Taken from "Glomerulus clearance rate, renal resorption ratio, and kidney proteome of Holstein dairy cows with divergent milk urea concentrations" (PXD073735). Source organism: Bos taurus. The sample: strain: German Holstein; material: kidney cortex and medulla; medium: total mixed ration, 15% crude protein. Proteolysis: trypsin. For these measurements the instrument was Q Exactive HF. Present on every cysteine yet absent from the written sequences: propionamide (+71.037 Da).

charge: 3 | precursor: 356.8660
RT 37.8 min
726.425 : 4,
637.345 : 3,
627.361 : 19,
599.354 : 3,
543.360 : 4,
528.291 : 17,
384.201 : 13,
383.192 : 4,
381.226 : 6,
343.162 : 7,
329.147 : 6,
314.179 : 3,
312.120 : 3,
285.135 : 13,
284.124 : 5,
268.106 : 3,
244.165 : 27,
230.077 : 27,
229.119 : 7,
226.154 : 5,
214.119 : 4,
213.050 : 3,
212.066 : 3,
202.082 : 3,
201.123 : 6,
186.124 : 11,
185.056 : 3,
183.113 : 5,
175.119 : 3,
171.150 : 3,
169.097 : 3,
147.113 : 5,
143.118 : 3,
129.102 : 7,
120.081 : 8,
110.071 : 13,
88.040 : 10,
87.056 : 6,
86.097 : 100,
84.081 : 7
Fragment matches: 147.113 = y1; 244.165 = y2; 381.226 = y3; 528.291 = y4; 627.361 = y5; 314.179 = y5++; 726.425 = y6; 229.119 = b2; 343.162 = b3; 129.102 = y1-H2O; 226.154 = y2-H2O; 201.123 = a2; 186.124 = internal NV-CO; 202.082 = internal DN-CO; 214.119 = internal NV; 230.077 = internal DN; 285.135 = internal FH; 329.147 = internal DNV; 384.201 = internal VFH; 84.081 = K-NH3 immonium; 86.097 = L/I immonium; 87.056 = N immonium; 88.040 = D immonium; 110.071 = H immonium; 120.081 = F immonium
Call: LDNVVFHPK, very strong, 99%
Modifications: none
Molecular formula: C50H77N13O13
Theoretical neutral mass: 1067.5764 Da
Precursor mass error: -0.2 ppm
Bond coverage: 7 of 8
Species: Bos taurus